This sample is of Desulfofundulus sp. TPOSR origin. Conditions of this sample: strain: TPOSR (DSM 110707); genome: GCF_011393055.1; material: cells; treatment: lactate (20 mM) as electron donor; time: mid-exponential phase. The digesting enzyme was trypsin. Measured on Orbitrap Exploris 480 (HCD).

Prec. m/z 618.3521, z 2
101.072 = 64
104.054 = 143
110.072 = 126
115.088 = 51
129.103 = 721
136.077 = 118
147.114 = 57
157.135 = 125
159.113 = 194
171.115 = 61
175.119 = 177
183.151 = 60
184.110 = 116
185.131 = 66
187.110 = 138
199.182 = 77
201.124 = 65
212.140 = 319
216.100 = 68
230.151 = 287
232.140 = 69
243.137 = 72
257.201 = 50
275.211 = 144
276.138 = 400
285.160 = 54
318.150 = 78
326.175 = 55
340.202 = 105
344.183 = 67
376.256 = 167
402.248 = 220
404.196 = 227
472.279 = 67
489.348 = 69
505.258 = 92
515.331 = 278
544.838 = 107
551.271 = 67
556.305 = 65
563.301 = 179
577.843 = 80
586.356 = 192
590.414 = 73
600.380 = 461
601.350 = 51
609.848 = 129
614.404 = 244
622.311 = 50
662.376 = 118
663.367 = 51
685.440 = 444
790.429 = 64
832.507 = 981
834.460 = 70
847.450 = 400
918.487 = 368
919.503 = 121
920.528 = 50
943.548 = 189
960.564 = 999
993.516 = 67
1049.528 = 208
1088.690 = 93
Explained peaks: 175.119 (y1 +R), 232.140 (y2 +G), 402.248 (y4 +GL), 515.331 (y5 +I), 614.404 (y6 +V), 685.440 (y7 +A), 832.507 (y8 +F), 960.564 (y9 +Q), 544.838 (y10++ +K), 276.138 (b2 +M(+15.99)K), 404.196 (b3 +Q), 551.271 (b4 +F), 622.311 (b5 +A), 834.460 (b7 +VI), 943.548 (y9-NH3), 472.279 (y9-NH3++), 212.140 (b2-CH4SO), 340.202 (b3-CH4SO), 586.356 (precursor-CH4SO++), 609.848 (precursor-NH3++), 171.115 (internal-AV), 101.072 (immonium Q), 104.054 (immonium M)
Sequence: M(+15.99)KQFAVIGLGR
Estimated probability: 0.99
Matched intensity: 50%; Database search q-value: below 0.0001